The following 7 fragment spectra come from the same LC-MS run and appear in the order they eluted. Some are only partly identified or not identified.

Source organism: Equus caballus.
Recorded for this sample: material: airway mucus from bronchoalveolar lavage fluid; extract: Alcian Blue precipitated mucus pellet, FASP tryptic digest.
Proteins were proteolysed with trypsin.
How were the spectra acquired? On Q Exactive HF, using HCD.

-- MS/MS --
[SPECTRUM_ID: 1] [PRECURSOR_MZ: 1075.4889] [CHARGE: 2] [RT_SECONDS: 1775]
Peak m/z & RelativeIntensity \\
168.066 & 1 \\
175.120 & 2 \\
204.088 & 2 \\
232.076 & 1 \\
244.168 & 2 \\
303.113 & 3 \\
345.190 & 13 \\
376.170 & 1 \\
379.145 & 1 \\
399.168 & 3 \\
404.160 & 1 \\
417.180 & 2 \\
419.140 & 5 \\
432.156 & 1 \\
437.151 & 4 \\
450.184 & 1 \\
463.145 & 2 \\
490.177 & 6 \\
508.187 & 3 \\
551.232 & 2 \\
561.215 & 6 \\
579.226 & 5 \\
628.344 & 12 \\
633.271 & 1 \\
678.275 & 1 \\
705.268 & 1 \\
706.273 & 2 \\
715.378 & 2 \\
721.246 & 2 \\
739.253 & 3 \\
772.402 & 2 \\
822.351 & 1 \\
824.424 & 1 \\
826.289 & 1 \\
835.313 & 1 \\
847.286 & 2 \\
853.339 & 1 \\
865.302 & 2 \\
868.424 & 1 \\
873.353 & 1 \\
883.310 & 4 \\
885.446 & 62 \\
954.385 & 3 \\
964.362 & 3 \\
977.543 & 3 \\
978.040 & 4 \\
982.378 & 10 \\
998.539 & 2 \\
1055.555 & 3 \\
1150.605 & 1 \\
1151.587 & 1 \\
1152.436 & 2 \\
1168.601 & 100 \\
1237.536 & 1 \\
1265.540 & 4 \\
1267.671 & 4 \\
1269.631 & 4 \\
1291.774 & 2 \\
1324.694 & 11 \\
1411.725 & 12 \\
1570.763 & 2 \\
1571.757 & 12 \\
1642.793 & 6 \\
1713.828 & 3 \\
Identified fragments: y1 +R = 175.120, y3 +P(+15.99)G = 345.190, y6 +P(+15.99)GL = 628.344, y7 +S = 715.378, y8 +G = 772.402, y9 +P(+15.99) = 885.446, y10 +I = 998.539, y11 +G = 1055.555, y12 +P(+15.99) = 1168.601, y13 +V = 1267.671, y14 +G = 1324.694, y15 +S = 1411.725, y16 +C(+57.02) = 1571.757, y17 +A = 1642.793, y18 +A = 1713.828, b3 +EFC(+57.02) = 437.151, b4 +A = 508.187, b5 +A = 579.226, b6 +C(+57.02) = 739.253, b7 +S = 826.289, b8 +G = 883.310, b9 +V = 982.378, b12 +P(+15.99)GI = 1265.540, y9-NH3 = 868.424, b3-H2O = 419.140, b4-H2O = 490.177, b5-H2O = 561.215, b6-H2O = 721.246, b8-H2O = 865.302, b9-H2O = 964.362, a5 = 551.232, a9 = 954.385, a12 = 1237.536, internal C(+57.02)A = 232.076, internal C(+57.02)AA = 303.113, internal FC(+57.02)A = 379.145, internal C(+57.02)SGV = 404.160, internal FC(+57.02)AA = 450.184, internal C(+57.02)AAC(+57.02) = 463.145
Match: EFC(+57.02)AAC(+57.02)SGVP(+15.99)GIP(+15.99)GSP(+15.99)GLP(+15.99)GR (prob. 0.75); alternatively something else (prob. 0.25)
Precursor neutral mass: 2148.963 Da

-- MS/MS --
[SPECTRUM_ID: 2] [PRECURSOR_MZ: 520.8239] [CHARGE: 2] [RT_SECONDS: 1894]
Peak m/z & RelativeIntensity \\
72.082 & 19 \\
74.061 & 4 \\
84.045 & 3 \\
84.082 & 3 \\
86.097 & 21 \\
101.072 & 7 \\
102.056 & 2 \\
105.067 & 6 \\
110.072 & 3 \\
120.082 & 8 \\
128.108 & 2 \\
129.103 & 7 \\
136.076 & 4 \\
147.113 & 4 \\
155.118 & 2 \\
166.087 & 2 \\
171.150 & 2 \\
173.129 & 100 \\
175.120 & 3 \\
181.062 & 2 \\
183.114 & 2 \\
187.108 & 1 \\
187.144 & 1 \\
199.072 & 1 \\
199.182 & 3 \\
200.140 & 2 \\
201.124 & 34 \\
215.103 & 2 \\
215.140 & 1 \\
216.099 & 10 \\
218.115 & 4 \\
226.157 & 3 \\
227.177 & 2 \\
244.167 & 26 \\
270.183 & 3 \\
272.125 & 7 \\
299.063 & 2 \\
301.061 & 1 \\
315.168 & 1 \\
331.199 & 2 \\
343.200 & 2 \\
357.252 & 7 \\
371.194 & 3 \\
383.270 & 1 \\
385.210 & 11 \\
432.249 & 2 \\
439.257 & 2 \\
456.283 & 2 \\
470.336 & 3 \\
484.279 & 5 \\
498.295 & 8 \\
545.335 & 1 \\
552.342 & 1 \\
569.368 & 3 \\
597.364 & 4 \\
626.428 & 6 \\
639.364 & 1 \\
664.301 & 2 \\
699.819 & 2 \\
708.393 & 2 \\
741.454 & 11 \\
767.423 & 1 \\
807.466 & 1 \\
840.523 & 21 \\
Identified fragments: y1 +K = 147.113, y2 +P = 244.167, y3 +L = 357.252, y4 +L = 470.336, y6 +GV = 626.428, y7 +D = 741.454, y8 +V = 840.523, b2 +TV = 201.124, y1-H2O = 129.103, y2-H2O = 226.157, b2-H2O = 183.114, a1 = 74.061, a2 = 173.129, internal VD-CO = 187.108, internal LL-CO = 199.182, internal VD = 215.103, internal LL = 227.177, internal GVL = 270.183, internal VDG = 272.125, internal VVDG = 371.194, internal GVLL = 383.270, internal DGVL = 385.210, Imm-V = 72.082, Imm-K-NH3 = 84.082, Imm-L/I = 86.097
Match: TVVDGVLLPK (prob. 0.99)
Calculated mass: 1039.6277 Da
Precursor neutral mass: 1039.633 Da
Residues the ladder does not order: T1-V2, G5-V6

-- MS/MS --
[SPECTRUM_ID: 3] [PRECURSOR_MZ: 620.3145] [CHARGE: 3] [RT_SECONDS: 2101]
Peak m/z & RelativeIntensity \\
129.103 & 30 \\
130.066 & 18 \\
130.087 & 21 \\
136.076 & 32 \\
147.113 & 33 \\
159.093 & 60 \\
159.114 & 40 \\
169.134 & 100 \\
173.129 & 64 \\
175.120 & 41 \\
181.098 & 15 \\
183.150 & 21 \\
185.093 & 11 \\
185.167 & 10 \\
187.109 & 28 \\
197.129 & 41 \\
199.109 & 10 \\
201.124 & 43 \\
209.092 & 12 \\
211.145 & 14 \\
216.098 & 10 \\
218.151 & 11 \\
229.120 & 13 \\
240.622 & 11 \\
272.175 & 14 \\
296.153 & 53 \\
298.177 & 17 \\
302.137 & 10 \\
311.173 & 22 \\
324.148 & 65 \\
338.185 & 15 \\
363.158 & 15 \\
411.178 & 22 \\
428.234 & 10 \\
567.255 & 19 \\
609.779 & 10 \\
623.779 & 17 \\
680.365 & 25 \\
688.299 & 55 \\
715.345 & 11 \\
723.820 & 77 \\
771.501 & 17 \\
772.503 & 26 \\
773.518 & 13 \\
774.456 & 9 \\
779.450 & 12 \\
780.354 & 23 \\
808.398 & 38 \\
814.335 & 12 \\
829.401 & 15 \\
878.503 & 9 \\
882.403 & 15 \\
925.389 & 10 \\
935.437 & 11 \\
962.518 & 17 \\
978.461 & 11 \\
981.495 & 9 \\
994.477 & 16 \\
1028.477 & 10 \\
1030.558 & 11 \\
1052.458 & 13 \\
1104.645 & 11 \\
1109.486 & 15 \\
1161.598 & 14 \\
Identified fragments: y1 +R = 175.120, y9 = 1030.558, y10 +M = 1161.598, y14++ = 829.401, b2 +SI = 201.124, a2 = 173.129
Match: SIVEMHMETEAQAIIR with an M+1 precursor (prob. 0.60); alternatively something else (prob. 0.40)
Precursor neutral mass: 1857.922 Da (M+1 peak)

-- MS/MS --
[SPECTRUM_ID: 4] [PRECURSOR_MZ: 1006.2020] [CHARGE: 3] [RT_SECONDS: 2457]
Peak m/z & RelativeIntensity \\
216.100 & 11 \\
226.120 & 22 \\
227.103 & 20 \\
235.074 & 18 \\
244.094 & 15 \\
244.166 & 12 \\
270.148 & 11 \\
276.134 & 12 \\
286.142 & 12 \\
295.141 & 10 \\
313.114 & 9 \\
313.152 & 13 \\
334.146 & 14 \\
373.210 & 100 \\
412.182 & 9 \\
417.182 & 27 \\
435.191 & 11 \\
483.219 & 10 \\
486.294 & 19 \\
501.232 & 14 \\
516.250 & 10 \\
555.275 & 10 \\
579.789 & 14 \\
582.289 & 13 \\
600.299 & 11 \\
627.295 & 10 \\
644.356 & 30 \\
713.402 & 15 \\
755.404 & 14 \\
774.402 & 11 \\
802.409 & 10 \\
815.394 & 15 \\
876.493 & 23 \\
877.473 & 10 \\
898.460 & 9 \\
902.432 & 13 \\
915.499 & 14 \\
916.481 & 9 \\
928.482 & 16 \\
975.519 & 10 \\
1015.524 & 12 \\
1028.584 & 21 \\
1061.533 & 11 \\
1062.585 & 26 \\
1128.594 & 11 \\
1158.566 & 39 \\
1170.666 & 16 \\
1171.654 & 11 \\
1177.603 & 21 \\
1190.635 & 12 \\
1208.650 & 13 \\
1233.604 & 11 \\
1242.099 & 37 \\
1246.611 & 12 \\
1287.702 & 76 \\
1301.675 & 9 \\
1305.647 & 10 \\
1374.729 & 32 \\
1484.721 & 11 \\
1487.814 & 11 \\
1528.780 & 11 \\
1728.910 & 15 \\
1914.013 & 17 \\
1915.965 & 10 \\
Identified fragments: y3 +PEK = 373.210, y4 +L = 486.294, y7 +YNL = 876.493, y9 +SV = 1062.585, y10 +Q = 1190.635, y11 +P = 1287.702, y11++ = 644.356, y12 +S = 1374.729, y13 +L = 1487.814, y17 = 1914.013, b3 +AVD = 286.142, b5 +QS = 501.232, b6 +V = 600.299, b5-H2O = 483.219, b6-H2O = 582.289, b20-NH3++ = 1061.533, internal SPQ-H2O = 295.141, internal SPQ = 313.152
Match: AVDQSVLLM(+15.99)KPEAELSPQSVYNLLPEK with an M+2 precursor (prob. 0.85); alternatively something else (prob. 0.15)
Calculated mass: 3013.5682 Da
Precursor neutral mass: 3015.584 Da (M+2 peak)
Residues the ladder does not order: A1-D3, Q4-S5, L7-K10, P11-E14, S19-V20, Y21-L23, P25-K27

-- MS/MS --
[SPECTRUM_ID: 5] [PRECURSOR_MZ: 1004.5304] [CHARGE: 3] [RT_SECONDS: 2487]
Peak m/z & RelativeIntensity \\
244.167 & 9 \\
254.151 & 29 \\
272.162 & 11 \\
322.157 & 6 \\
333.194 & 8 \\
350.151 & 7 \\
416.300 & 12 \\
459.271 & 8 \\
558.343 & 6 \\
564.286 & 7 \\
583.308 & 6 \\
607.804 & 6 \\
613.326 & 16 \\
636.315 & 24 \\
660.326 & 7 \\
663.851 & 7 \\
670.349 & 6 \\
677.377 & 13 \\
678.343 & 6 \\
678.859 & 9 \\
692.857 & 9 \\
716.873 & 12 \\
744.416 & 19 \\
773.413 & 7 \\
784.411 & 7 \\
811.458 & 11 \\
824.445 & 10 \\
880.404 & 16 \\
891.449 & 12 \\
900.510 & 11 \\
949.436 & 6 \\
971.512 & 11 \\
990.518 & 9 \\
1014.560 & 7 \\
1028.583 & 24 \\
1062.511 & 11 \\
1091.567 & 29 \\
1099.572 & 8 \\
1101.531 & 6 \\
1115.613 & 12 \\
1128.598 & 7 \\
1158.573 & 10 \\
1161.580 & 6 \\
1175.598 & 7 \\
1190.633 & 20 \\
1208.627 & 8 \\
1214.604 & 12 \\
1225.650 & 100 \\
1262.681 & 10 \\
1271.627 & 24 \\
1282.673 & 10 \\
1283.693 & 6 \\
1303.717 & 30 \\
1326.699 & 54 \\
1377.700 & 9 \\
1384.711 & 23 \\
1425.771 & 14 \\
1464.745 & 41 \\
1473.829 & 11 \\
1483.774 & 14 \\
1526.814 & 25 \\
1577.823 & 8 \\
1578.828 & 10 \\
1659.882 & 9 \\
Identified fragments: y4 = 459.271, y5 +V = 558.343, y6 +W = 744.416, y8 +GV = 900.510, y9 +N = 1014.560, y10 +N = 1128.598, y11 +P = 1225.650, y11++ = 613.326, y12 +T = 1326.699, y12++ = 663.851, y13 +V = 1425.771, y14 +T = 1526.814, b6 = 564.286, b7 +I = 677.377, b8 +F = 824.445, b9 +F = 971.512, b10 +Q = 1099.572, b11 +D = 1214.604, b11++ = 607.804, b12 +G = 1271.627, b12++ = 636.315, b13 +L = 1384.711, b13++ = 692.857, b14 +V = 1483.774, y11-NH3 = 1208.627, b15-NH3++ = 784.411
Match: AVGQAHIFFQDGLVTVTPNNGVWVNGLR with an M+2 precursor (prob. 0.99)
Calculated mass: 3008.5621 Da
Precursor neutral mass: 3010.569 Da (M+2 peak)
Residues the ladder does not order: A1-H6, G21-V22, N25-R28

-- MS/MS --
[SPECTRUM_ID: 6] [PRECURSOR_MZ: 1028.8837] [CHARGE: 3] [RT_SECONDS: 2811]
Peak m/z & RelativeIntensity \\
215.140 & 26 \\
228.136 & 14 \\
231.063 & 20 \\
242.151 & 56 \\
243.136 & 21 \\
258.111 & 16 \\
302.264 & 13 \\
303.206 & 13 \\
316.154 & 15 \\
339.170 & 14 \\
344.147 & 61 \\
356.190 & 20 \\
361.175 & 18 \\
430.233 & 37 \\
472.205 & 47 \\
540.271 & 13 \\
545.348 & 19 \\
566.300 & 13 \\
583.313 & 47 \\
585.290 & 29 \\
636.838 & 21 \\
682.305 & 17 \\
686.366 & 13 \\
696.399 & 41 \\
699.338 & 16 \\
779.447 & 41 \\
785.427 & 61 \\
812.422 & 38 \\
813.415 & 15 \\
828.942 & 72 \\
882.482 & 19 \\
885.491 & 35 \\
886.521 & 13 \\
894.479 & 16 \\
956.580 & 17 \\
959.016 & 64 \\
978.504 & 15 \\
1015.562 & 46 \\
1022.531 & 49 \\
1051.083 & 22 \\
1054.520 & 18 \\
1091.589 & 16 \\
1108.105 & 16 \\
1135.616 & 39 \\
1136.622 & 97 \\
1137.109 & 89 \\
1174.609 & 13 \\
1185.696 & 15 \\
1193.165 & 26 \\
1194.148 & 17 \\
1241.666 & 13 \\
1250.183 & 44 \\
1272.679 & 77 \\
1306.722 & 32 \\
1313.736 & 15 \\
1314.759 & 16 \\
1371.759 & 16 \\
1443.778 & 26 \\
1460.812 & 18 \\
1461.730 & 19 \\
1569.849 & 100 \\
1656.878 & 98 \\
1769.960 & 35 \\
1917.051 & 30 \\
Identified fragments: y5 = 545.348, y7 +SF = 779.447, y8 +D = 894.479, y9 +Q = 1022.531, y10 +I = 1135.616, y11 +H = 1272.679, y11++ = 636.838, y12 +V = 1371.759, y12++ = 686.366, y14 +PT = 1569.849, y14++ = 785.427, y15 +S = 1656.878, y15++ = 828.942, y16 +I = 1769.960, y16++ = 885.491, y17 +F = 1917.051, y17++ = 959.016, y18++ +L = 1015.562, y19++ +A = 1051.083, y20++ +N = 1108.105, y21++ +G = 1136.622, y22++ +L = 1193.165, y23++ +N = 1250.183, y24++ +L = 1306.722, b2 +DD = 231.063, b3 +L = 344.147, b4 +Q = 472.205, b5 +L = 585.290, b6 +N = 699.338, b7 +L = 812.422, b10 +GNA = 1054.520, y23-NH3++ = 1241.666, b6-NH3 = 682.305, a3 = 316.154, internal LN = 228.136, internal LQ = 242.151
Match: DDLQLNLGNALFISPTVHIQDSFLSAVR with an M+1 precursor (prob. 0.99)
Calculated mass: 3082.6087 Da
Precursor neutral mass: 3083.629 Da (M+1 peak)
Residues the ladder does not order: P15-T16, S22-F23, L24-R28

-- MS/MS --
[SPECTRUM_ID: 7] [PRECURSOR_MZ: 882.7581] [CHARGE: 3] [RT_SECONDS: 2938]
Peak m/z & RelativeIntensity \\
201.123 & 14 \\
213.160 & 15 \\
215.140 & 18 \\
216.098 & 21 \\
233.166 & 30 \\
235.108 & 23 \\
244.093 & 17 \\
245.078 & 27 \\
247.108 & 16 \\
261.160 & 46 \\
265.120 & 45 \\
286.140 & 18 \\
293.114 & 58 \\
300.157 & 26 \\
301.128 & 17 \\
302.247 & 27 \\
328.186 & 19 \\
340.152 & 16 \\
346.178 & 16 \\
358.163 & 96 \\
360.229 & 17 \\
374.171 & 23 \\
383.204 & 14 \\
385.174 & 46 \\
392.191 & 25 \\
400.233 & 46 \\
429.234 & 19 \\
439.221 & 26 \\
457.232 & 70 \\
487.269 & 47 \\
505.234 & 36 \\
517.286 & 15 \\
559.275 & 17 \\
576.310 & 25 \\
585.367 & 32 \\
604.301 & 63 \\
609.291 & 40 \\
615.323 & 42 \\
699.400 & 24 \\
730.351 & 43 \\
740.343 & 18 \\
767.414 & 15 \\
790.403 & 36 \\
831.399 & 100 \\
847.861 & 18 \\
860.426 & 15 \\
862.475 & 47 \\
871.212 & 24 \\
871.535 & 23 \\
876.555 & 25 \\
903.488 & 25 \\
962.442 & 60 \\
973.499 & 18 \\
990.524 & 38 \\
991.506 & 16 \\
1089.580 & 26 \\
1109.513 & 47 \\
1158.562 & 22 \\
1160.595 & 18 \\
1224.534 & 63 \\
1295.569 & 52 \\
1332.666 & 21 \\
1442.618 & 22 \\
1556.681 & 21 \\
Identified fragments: y3 +PQR = 400.233, y4 +S = 487.269, y5 +Q = 615.323, y6 +D = 730.351, y7 +T = 831.399, y8 +M = 962.442, y9 +F = 1109.513, y10 +D = 1224.534, y11 +A = 1295.569, y13 +NF = 1556.681, b2 +EY = 293.114, b7 = 790.403, b8 +I = 903.488, b9 +W = 1089.580, y3-NH3 = 383.204, b3-H2O = 374.171, b11-H2O = 1332.666, a2 = 265.120, internal VGE = 286.140, internal GEL = 300.157
Match: EYVVGELIWNFADFMTDQSPQR with an M+1 precursor (prob. 0.99)
Calculated mass: 2644.2268 Da
Precursor neutral mass: 2645.252 Da (M+1 peak)
Residues the ladder does not order: E1-Y2, V3-L7, N10-F11, P20-R22